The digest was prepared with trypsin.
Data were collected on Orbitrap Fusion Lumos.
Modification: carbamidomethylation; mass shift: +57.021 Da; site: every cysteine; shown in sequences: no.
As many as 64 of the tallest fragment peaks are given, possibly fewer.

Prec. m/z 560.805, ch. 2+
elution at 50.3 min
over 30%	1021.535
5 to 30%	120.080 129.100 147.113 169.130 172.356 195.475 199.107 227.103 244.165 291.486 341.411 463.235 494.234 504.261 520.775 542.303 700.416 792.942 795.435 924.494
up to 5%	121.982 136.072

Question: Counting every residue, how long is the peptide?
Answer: 10 amino acid residues.

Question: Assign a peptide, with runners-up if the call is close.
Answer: VPEGFTFVPK (confidence 99%)

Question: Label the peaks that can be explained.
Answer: 1021.535 (y9), 244.165 (y2), 795.435 (y7), 924.494 (y8), 129.100 (y1-H2O), 120.080 (imm(F)), 227.103 (PE internal), 147.113 (y1), 169.130 (a2), 199.107 (PE-CO internal)